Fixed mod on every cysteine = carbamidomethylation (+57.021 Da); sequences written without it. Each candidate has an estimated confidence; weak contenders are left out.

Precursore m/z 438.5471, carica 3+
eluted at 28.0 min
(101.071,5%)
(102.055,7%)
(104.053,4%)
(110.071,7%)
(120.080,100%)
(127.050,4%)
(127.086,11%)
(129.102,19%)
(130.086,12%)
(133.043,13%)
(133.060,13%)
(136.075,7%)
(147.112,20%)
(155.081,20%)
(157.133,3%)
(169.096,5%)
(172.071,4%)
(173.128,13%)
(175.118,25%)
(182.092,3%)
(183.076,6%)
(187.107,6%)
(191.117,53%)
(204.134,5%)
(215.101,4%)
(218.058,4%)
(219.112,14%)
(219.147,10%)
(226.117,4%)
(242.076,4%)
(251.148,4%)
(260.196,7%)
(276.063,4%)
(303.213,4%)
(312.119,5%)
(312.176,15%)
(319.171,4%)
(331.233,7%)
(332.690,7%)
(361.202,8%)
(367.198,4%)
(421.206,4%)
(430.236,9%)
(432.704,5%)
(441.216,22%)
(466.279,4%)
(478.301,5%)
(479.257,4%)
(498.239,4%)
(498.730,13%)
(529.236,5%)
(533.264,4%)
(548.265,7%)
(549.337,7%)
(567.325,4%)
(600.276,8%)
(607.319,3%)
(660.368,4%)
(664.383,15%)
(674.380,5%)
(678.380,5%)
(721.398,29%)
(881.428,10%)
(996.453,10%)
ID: AFVDCGPTYKR
Estimated confidence: confident, 99%
Modified residues: only the fixed ones
Elemental formula: C58H88N16O17S
Calculated monoisotopic mass: 1312.6234 Da
Explained intensity: 58%
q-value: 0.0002
Taxon: Nitrospira moscoviensis
Neutral mass: 1312.619 Da
Order not shown by the fragments: A1-F2
Fragment annotation: imm(F) 120.08, internal GP-CO 127.09, imm(C(cam)) 133.04, imm(Y) 136.08, internal GP 155.08, y1 175.12, internal VD-CO 187.11, a2 191.12, internal VD 215.10, internal CG 218.06, b2 219.11, internal DC 276.06, y2 303.21, y5^2+ 332.69, y6^2+ 361.20, y7-NH3^2+ 432.70, y7^2+ 441.22, y3 466.28, y8^2+ 498.73, y9^2+ 548.27, y4 567.33, y6 721.40, y7 881.43, y8 996.45

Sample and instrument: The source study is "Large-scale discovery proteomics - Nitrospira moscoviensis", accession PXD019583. The material is from Nitrospira moscoviensis. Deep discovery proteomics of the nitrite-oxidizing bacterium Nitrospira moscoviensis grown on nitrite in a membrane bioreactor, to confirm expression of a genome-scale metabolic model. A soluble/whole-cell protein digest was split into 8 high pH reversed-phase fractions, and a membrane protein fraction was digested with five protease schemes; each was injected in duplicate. Sample conditions: run type: fraction series; strain: M-1; genome: NZ_CP011801.1; material: cells; medium: NOB mineral salts medium with nitrite; setting: membrane bioreactor, steady state; extract: soluble protein fraction, high pH reversed-phase fractionated; fraction: high pH fraction 3. The proteins underwent trypsin digestion. Spectra from Q Exactive.